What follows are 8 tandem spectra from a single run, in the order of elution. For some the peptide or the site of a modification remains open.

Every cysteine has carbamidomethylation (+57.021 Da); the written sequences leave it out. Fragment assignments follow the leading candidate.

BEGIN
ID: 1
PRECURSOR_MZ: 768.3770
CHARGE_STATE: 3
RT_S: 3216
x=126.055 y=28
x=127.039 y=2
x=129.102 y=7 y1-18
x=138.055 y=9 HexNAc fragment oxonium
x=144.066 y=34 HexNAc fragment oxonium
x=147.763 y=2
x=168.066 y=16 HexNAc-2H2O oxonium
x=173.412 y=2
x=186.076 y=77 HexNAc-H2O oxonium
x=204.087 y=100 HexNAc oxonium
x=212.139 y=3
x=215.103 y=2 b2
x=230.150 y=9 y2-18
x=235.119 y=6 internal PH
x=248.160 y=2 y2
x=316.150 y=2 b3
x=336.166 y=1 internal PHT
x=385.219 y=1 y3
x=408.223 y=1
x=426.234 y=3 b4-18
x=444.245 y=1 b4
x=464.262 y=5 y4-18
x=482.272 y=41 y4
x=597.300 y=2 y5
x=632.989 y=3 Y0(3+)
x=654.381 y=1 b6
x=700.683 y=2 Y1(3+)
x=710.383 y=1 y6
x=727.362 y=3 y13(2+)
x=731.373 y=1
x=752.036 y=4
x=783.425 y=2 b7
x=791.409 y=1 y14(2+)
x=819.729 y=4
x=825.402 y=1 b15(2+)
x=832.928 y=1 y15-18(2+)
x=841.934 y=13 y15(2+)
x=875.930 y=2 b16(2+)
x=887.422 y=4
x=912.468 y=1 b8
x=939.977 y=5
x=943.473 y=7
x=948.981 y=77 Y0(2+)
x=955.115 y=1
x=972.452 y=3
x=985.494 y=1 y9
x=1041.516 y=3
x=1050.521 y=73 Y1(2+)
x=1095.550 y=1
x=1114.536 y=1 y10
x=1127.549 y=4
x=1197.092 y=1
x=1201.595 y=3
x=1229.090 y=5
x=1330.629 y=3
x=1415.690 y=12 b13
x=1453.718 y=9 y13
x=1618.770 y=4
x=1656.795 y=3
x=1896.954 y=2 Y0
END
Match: VDTKPLEESSTLDPHTK with O-linked sugar of composition HexNAc2 (+406.159 Da) (unlocalised)
Reliability: 0.90

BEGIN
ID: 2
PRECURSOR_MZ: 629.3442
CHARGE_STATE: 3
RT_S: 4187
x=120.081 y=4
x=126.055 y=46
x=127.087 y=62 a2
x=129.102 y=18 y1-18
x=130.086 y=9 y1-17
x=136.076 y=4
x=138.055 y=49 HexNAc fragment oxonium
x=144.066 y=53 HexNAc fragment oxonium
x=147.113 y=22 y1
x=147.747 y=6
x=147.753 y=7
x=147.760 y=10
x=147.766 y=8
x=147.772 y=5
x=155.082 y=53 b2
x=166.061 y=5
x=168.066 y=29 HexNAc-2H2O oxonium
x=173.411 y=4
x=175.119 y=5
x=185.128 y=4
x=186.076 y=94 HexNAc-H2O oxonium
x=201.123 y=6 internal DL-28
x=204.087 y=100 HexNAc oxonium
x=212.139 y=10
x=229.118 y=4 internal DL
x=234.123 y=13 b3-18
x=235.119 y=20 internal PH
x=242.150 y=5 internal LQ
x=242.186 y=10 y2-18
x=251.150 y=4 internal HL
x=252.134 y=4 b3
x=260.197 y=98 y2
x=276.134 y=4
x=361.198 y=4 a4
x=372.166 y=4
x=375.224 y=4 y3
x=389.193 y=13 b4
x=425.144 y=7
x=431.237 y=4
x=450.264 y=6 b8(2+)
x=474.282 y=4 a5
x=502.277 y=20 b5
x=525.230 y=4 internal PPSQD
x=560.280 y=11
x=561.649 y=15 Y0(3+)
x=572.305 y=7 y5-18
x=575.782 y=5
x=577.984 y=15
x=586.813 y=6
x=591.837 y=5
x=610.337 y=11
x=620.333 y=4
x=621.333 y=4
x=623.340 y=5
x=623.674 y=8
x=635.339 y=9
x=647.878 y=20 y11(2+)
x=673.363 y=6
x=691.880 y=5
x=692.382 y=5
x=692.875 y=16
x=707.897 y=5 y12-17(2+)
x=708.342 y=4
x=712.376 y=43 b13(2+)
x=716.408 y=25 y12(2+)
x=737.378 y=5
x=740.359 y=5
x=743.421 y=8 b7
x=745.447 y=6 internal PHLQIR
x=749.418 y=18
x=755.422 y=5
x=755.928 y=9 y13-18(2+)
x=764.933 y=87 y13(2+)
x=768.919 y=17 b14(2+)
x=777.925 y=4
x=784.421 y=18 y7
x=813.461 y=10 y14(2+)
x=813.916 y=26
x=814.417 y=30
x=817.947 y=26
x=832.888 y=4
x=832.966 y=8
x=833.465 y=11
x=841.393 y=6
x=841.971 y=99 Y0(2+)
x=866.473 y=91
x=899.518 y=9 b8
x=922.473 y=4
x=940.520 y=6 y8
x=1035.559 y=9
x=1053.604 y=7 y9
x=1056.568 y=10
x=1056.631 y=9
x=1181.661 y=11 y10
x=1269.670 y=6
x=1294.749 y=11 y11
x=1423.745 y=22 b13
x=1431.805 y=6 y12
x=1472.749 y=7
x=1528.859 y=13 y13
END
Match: GPPHLQIRPPS(O-HexNAc1)QDLK
Reliability: 0.90
Error: +2.7 ppm; Intensity explained: 68%

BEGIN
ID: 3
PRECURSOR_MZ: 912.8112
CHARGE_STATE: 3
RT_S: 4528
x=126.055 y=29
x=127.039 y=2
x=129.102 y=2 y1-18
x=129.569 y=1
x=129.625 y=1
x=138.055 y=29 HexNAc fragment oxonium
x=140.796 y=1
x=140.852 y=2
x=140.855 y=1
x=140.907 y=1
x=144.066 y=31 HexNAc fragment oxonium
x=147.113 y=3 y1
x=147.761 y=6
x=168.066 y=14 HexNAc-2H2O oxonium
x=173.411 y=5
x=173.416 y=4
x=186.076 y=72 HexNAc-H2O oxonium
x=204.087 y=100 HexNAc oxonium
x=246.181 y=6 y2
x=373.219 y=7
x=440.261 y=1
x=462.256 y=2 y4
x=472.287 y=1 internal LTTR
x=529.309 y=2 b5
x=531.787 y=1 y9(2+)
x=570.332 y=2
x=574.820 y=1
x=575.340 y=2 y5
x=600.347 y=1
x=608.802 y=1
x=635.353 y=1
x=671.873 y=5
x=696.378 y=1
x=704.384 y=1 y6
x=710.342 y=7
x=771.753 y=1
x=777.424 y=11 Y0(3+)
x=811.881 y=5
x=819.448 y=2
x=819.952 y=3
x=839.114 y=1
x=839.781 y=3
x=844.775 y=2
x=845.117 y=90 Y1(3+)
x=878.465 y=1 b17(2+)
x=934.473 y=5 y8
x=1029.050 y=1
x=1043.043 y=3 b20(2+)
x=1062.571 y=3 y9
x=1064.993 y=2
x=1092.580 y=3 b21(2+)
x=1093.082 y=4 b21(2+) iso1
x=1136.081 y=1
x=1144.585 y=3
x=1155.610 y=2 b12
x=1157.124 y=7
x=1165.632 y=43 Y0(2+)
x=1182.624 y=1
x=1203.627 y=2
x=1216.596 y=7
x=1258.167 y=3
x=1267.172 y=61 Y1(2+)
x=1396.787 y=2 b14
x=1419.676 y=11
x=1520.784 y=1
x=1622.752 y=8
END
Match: GLTTRPGSGLTNIKTEEISEVK + O-linked sugar of composition HexNAc2 (+406.159 Da) (site open)
Reliability: 0.90

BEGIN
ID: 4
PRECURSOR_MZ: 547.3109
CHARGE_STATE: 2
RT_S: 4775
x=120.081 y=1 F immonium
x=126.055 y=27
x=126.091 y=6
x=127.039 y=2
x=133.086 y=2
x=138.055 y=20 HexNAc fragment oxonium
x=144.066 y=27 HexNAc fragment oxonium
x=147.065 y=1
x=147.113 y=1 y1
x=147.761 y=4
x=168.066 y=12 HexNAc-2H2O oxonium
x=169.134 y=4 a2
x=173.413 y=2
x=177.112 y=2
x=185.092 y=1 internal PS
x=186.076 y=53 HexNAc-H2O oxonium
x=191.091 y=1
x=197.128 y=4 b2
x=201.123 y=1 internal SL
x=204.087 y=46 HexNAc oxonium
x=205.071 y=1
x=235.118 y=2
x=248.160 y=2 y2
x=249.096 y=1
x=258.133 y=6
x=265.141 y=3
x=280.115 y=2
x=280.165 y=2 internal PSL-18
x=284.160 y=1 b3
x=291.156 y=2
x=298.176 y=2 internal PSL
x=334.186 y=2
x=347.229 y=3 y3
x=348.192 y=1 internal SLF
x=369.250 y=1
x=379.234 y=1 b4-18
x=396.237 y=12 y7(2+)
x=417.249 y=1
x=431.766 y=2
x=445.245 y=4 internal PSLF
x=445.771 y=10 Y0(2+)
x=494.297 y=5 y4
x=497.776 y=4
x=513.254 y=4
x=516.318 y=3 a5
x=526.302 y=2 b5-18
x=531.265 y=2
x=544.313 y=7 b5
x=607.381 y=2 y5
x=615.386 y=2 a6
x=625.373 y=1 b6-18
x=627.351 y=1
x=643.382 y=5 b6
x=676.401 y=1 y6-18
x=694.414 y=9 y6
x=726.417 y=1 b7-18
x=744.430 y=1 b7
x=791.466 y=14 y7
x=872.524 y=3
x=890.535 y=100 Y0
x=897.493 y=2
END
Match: VPSLFVTK + O-linked sugar of composition HexNAc1 (+203.079 Da) (site open)
Reliability: 0.90

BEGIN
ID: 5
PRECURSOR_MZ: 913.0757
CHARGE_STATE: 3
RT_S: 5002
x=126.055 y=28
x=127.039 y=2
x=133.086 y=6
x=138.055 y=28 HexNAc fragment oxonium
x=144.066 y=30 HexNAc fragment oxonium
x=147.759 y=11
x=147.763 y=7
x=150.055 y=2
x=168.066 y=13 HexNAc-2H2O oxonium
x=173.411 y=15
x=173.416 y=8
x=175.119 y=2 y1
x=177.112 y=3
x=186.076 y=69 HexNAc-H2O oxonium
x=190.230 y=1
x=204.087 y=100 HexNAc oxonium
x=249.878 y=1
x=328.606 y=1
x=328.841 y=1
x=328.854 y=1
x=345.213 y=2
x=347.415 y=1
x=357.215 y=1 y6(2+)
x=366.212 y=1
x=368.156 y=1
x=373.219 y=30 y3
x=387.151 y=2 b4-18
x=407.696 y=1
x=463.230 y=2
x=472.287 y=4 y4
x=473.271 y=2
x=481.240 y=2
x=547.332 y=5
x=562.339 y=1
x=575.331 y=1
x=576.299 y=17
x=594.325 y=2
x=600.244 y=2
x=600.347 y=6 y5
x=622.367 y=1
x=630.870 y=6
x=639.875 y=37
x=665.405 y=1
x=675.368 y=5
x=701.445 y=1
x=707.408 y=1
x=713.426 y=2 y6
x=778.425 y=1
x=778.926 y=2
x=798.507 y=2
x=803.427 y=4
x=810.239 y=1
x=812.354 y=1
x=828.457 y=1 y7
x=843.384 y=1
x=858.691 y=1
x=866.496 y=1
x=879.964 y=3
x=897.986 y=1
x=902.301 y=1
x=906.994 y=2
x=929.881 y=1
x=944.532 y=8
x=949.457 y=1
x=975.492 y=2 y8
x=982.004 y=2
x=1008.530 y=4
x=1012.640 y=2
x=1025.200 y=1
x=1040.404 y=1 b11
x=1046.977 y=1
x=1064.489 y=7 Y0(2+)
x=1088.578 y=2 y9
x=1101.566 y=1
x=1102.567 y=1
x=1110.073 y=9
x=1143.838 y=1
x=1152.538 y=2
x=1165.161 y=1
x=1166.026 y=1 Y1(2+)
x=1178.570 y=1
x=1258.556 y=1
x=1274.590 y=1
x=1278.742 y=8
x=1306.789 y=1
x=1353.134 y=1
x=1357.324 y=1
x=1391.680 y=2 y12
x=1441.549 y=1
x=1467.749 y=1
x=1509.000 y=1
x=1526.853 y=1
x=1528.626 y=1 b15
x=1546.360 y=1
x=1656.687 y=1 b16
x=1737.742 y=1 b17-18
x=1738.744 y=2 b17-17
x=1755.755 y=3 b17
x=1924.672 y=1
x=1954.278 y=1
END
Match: DTTSSSSADSTIM(ox)DIQVPTR + O-linked sugar of composition HexNAc3 (+609.238 Da) (site open)
Reliability: 0.90

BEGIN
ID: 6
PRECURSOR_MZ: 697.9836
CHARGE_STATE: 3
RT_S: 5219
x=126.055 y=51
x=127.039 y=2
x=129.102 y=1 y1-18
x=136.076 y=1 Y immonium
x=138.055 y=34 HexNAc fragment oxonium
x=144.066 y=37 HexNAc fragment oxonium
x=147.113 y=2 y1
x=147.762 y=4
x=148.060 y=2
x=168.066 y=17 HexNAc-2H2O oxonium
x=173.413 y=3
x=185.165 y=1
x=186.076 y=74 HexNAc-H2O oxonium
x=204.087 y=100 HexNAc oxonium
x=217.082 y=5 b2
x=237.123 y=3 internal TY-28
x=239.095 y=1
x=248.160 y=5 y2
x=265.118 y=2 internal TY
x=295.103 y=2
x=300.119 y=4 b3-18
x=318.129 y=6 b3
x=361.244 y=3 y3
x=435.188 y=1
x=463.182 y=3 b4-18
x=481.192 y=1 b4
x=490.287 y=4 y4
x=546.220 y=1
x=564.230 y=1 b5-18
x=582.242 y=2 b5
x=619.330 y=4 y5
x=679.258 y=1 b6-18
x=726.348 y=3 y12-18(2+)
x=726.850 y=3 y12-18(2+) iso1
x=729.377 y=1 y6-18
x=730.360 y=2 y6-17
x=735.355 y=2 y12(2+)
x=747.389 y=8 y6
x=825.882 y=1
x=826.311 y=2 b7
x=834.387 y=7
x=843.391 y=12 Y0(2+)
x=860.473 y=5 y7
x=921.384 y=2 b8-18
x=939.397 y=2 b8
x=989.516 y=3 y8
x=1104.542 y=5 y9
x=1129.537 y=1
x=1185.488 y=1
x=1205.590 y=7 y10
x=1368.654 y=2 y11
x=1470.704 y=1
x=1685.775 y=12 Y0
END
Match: TDTYTDEIQEEITK + O-linked sugar of composition HexNAc2 (+406.159 Da) (site open)
Reliability: 0.90

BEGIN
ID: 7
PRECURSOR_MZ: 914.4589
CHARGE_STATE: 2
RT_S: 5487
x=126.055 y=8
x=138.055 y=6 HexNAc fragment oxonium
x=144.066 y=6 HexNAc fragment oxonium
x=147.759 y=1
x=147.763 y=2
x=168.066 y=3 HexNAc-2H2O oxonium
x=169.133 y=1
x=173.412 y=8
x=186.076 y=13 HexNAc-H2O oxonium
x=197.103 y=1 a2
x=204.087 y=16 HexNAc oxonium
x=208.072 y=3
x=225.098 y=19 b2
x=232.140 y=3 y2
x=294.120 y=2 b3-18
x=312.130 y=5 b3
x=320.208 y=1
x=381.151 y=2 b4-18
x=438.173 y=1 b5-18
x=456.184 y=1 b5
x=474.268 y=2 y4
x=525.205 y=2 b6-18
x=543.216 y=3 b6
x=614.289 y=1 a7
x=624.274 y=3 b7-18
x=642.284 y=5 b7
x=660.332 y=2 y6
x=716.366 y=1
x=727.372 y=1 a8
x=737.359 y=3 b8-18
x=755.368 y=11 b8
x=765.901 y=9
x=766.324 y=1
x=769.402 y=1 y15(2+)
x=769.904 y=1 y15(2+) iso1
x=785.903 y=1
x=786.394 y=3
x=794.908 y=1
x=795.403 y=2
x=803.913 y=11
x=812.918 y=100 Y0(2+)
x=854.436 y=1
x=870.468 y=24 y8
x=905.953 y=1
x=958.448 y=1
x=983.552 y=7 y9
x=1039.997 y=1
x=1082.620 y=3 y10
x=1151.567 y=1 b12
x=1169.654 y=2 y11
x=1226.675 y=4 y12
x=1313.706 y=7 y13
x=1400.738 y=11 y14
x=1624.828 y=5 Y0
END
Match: SHSSGSVLPLGELEGR plus O-linked sugar of composition HexNAc1 (+203.079 Da), site not determined
Reliability: 0.90

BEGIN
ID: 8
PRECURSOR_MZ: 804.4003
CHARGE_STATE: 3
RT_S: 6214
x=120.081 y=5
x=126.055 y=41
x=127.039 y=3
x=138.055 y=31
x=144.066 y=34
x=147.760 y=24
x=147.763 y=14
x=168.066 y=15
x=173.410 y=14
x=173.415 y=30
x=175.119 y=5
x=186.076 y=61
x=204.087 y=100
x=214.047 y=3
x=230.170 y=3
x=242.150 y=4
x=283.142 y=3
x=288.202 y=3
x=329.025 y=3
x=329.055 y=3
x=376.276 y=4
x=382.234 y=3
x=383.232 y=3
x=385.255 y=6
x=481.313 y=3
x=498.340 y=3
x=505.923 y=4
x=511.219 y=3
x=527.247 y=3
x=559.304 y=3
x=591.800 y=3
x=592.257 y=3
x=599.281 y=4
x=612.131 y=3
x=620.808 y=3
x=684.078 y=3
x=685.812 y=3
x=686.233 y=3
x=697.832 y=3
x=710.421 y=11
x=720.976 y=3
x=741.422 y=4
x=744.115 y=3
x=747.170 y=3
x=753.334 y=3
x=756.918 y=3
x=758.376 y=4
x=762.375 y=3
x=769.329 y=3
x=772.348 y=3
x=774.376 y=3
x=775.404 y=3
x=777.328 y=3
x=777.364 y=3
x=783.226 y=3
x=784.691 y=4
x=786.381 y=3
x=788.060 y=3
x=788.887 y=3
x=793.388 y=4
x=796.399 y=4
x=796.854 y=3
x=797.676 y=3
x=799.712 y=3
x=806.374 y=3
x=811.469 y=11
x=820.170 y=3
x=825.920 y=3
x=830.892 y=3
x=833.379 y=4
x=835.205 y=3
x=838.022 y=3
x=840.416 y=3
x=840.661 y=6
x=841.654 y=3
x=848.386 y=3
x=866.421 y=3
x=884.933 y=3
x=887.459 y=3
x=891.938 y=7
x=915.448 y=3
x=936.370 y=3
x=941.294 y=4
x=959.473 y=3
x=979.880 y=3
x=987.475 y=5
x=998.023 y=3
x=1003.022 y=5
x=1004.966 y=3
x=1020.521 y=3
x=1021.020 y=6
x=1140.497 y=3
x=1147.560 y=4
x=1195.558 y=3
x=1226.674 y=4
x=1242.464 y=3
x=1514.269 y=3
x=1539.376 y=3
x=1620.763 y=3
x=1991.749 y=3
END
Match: no peptide assigned

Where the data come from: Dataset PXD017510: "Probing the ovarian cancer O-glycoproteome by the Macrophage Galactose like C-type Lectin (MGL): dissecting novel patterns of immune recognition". Sample from Homo sapiens. Conditions of this sample: strain: SKOV-3; material: total cell lysate; genotype: COSMC knockout (SimpleCell); medium: McCoy's 5a with 10% fetal calf serum; health: ovarian cancer; extract: VVA lectin weak affinity chromatography Tn-glycopeptide enrichment. Enzyme used for proteolysis: trypsin. MS instrument: Orbitrap Fusion | fragmentation: HCD.